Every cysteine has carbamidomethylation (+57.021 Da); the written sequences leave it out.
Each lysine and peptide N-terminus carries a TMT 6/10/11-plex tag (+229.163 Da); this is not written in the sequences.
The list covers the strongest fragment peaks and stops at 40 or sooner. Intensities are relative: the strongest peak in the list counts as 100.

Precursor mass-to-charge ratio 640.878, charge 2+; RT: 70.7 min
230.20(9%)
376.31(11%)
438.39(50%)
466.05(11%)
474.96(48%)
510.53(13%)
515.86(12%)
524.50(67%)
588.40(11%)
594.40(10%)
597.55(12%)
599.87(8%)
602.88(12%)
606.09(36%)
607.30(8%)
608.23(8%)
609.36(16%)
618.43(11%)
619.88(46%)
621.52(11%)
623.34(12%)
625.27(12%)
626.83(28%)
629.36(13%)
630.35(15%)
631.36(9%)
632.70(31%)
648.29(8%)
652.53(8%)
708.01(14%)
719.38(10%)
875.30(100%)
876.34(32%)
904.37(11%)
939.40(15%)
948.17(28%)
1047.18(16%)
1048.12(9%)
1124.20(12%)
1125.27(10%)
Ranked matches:
  INMVSMK: high, 85%
  something else: very low, 15%
Elemental formula: C50[13C]8H103N11[15N]2O14S2; Monoisotopic mass: 1279.7398 Da; Intensity explained: 8%; Taxon: Homo sapiens; Measured neutral mass: 1279.741 Da
Marked peaks: 376.31: y1, 588.40: b3, 594.40: y3, 632.70: precursor-NH3 2+

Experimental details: Sample origin: Homo sapiens. Sample conditions: run type: fraction series; material: hiPSC-derived pancreatic endocrine cells and adult pancreatic islets (mixed in TMT pool); extract: basic pH reversed-phase peptide fraction. Digestion protease: trypsin. Instrument: Orbitrap Fusion; fragmentation: CID. Low-resolution MS/MS; allow 0.5 m/z on fragment masses.